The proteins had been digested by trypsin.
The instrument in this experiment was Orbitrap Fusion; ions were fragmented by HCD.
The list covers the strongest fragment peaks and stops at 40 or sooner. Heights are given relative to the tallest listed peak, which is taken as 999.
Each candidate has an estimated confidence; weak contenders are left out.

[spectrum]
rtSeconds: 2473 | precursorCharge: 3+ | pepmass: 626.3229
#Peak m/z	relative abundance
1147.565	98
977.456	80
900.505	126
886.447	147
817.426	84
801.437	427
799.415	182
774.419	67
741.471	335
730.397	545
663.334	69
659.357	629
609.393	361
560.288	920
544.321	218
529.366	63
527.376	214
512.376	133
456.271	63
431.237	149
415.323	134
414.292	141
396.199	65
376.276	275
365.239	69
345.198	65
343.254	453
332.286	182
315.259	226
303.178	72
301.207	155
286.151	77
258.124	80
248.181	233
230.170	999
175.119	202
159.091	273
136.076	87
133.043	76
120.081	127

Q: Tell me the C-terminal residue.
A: R = arginine.

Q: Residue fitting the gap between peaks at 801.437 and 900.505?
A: The gap comes to 99.068. The residue that fits is valine (V), residue mass 99.068.

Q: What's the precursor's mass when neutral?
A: 1875.947 Da, which is the difference m/z − 1.00728 multiplied by 3.

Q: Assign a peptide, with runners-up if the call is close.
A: [TMT6plex]-ASGDVASC[Carbamidomethyl]VAWLQQR
Match confidence: confident, 99%

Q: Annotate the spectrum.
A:
y1 175.119
y2 303.178
y3 431.237
y4 544.321
y6 801.437
y7 900.505
b1 301.207
b4 560.288
b5 659.357
b6 730.397
b7 817.426
b8 977.456
b10 1147.565
y2-NH3 286.151
b7-H2O 799.415
int(AW) 258.124
imm(C(cam)) 133.043
imm(W) 159.091
intact tag 230.170

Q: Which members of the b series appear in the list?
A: b1, b4, b5, b6, b7, b8 and b10.